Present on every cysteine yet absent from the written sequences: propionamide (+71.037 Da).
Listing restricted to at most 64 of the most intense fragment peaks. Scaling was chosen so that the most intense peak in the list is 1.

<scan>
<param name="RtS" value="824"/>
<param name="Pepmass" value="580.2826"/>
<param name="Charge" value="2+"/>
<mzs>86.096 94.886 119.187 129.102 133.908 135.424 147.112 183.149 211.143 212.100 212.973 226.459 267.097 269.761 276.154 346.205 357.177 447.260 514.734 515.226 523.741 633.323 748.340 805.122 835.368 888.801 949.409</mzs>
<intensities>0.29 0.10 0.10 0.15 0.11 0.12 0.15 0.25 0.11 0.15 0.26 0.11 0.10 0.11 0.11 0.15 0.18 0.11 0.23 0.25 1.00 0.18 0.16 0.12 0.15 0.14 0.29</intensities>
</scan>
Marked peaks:
* 147.112 = y1
* 346.205 = y3
* 447.260 = y4
* 633.323 = y6
* 748.340 = y7
* 835.368 = y8
* 949.409 = y9
* 523.741 = y10²⁺
* 211.143 = b2
* 129.102 = y1-H2O
* 514.734 = y10-H2O²⁺
* 515.226 = y10-NH3²⁺
* 183.149 = a2
* 212.100 = int PN
* 86.096 = imm L/I
Rank 1: LPNSDGETQAK (0.99)
Calculated monoisotopic mass: 1158.5517 Da
Share of listed intensity explained: 70%
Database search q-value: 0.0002
Source protein: 3-hydroxyacyl-CoA dehydrogenase type-2 (HSD17B10, O02691)
Location: 42-52
Taxon: Bos taurus
Order taken from the database: G6-E7, Q9-A10

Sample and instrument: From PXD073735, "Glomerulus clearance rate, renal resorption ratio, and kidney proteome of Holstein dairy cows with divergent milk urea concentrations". Biological source: Bos taurus. Sample conditions: strain: German Holstein; material: kidney cortex and medulla; medium: total mixed ration, 15% crude protein. Proteins were cut into peptides with trypsin. Mass spectrometer used: Q Exactive HF.